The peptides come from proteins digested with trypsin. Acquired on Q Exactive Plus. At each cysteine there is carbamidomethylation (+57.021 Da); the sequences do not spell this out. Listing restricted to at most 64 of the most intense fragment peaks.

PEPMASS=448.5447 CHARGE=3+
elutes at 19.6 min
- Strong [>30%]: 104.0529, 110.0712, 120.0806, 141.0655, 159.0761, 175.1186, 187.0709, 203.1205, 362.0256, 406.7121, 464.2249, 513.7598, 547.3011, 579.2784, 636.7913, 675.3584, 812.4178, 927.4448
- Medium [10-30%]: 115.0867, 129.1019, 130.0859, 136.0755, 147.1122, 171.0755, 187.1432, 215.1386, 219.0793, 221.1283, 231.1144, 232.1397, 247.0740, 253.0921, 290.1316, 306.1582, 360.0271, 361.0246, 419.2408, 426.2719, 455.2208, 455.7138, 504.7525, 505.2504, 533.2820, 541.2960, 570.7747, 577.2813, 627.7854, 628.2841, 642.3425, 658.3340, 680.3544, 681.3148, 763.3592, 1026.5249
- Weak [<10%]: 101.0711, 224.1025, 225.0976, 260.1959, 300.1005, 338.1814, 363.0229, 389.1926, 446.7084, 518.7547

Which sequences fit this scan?
ADMVDHQQLMR - 99%

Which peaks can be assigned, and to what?
- 101.07: Imm-Q
- 104.05: Imm-M
- 110.07: Imm-H
- 159.08: a2
- 175.12: y1
- 187.07: b2
- 203.12: internal-MV-CO
- 219.08: internal-DM-CO
- 225.10: internal-DH-CO
- 231.11: internal-MV
- 247.07: internal-DM
- 253.09: internal-DH
- 300.10: b3-H2O
- 306.16: y2
- 338.18: y5++
- 406.71: y6++
- 419.24: y3
- 455.22: y7-H2O++
- 455.71: y7-NH3++
- 464.22: y7++
- 504.75: y8-H2O++
- 505.25: y8-NH3++
- 513.76: y8++
- 547.30: y4
- 579.28: y9++
- 627.79: y10-H2O++
- 628.28: y10-NH3++
- 636.79: y10++
- 658.33: y5-NH3
- 675.36: y5
- 812.42: y6
- 927.44: y7